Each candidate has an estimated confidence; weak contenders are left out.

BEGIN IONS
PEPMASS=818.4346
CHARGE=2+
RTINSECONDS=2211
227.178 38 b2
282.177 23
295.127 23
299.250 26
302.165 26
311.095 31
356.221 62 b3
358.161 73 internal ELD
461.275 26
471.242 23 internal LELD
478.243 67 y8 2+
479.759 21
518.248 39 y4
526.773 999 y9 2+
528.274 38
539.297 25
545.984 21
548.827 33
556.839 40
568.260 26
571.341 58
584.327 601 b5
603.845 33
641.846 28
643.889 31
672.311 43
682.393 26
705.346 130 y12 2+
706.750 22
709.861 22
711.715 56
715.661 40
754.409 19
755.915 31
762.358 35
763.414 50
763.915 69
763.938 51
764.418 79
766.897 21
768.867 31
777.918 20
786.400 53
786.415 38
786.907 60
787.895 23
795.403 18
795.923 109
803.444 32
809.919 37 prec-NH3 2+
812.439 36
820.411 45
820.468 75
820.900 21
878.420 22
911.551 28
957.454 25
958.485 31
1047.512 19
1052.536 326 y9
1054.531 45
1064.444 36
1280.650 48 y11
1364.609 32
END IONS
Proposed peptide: LLELDPPPKDVEDR [0.90]
Modified residues: none
Theoretical neutral mass: 1634.8516 Da
Precursor error: +1.9 ppm
Bonds covered: 5 of 13
Source protein: Cathelicidin-3 (CATHL3, P19661)
Protein positions: 57-70
Organism: Bos taurus
Stretches of unproven order: L4-D5, P7-D10, V11-R14

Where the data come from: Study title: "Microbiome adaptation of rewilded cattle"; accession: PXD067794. Species: Bos taurus. The sample: material: feces; setting: rewilded free-ranging herd, forest and coastal foraging; extract: microbial cell protein, in-gel tryptic digest. Protease for the digest: trypsin. The spectra were recorded on timsTOF Pro.